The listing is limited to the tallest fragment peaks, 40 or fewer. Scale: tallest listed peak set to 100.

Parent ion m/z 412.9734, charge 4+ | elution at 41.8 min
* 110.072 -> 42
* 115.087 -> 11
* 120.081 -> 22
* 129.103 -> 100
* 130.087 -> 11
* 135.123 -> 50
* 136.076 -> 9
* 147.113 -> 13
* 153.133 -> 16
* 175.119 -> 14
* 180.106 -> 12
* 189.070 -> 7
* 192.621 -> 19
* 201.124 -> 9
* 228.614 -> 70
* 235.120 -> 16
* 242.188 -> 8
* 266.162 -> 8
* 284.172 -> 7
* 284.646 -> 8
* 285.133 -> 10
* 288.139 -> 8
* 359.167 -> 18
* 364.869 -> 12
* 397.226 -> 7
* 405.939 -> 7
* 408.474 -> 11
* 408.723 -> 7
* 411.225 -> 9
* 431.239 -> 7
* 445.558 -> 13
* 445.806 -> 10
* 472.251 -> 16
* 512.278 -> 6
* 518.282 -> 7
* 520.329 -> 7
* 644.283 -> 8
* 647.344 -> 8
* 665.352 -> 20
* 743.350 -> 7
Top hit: PSRN[+0.9840]GMVLKPHFHK (confidence 0.99)
Elemental formula: C74H117N23O18S; Cleavages seen: 8 of 13; Protein match: Large ribosomal subunit protein eL13 (RPL13, P26373); Protein positions: 3-16; Taxon: Homo sapiens; Measured neutral mass: 1647.864 Da; Residues whose order the peaks leave open: P1-N4, G5-M6, P10-H11
Fragment ions: imm H at 110.072; imm F at 120.081; y1-H2O at 129.103; y1-NH3 at 130.087; y1 at 147.113; b4++ at 228.614; y2-H2O at 266.162; y2 at 284.172; int GMV at 288.139; int SRN[+0.9840] at 359.167; y6++ at 397.226; precursor-H2O++++ at 408.474; precursor-H2O++++ iso1 at 408.723; y3 at 431.239; b6 at 644.283; y5 at 665.352; b7 at 743.350

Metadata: Material from Homo sapiens was analysed. Which fragmentation method? HCD.